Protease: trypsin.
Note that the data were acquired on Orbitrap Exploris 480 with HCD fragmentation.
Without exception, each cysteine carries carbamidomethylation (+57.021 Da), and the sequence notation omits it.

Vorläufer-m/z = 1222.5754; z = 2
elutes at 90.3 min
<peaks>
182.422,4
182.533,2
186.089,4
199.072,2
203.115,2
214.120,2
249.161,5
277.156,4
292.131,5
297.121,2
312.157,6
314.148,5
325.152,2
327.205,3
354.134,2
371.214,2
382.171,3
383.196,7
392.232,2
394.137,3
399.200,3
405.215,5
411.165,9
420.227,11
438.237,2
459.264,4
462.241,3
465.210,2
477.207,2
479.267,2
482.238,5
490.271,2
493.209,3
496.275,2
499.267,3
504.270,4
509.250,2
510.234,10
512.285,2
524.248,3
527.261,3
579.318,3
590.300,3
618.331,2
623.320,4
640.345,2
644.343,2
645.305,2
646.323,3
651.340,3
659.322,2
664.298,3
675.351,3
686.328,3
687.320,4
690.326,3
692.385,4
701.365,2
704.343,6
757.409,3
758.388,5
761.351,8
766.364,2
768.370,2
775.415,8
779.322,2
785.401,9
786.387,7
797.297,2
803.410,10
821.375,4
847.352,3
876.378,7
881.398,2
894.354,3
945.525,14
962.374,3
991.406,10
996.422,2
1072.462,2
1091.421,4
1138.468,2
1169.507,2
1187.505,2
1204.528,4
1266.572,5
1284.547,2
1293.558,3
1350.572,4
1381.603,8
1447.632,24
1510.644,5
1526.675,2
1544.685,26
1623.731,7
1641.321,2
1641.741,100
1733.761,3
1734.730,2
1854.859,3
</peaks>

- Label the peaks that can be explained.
  504.270 = y4, 651.340 = y5, 766.364 = y6, 881.398 = y7, 996.422 = y8, 1293.558 = y11, 1350.572 = y12, 1447.632 = y13, 1544.685 = y14, 1641.741 = y15, 821.375 = y15²⁺, 1854.859 = y18, 277.156 = b2, 405.215 = b3, 462.241 = b4, 590.300 = b5, 704.343 = b7, 803.410 = b8, 1526.675 = y14-H2O, 1623.731 = y15-H2O, 686.328 = b7-H2O, 687.320 = b7-NH3, 785.401 = b8-H2O, 786.387 = b8-NH3, 249.161 = a2, 775.415 = a8, 186.089 = internal QG, 214.120 = internal GGV, 292.131 = internal YQ, 314.148 = internal QGQ, 420.227 = internal PPPGA

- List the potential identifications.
  1. LYQGQGGVPPPGAPEDDDFKDEL (prob. 99%)

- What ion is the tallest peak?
  That's y15 at m/z 1641.741, in other words the last 15 residues (PPPGAPEDDDFKDEL), charge 1+.

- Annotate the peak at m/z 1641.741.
  The peak at m/z 1641.741 is assigned to y15, which represents the last 15 residues (PPPGAPEDDDFKDEL), charge 1+.